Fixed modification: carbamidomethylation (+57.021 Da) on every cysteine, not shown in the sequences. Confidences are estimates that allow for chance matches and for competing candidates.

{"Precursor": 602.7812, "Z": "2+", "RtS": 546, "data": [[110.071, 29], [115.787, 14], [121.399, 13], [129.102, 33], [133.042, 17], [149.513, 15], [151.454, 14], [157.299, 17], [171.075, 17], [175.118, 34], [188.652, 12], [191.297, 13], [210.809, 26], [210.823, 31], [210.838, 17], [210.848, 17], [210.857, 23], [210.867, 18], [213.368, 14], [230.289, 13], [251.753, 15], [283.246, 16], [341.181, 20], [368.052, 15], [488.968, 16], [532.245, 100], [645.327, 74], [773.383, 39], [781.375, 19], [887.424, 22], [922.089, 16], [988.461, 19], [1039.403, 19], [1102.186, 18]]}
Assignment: ESTNQINNER (secure)
Mods: none | Molecular formula: C46H77N17O21 | Monoisotopic mass: 1203.5480 Da | Bonds covered: 6 of 9 | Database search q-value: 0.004 | Source protein: Major antigen-like (LOC116302482, A0A6P8ILJ0) | Neutral mass: 1203.548 Da | Specificity: one end was not made by the enzyme | Residues whose order the peaks leave open: E1-S2, N7-E9
Fragment ions: [(175.12, "y1"), (532.25, "y4"), (645.33, "y5"), (773.38, "y6"), (887.42, "y7"), (988.46, "y8")]

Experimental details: The sample was sourced from Actinia fragacea. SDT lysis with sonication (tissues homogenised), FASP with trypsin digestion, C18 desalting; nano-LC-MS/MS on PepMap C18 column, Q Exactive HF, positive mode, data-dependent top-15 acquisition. Experimental condition: extract: SDT buffer protein extract, trypsin digest. Protease: trypsin. The measurements were made on Q Exactive HF.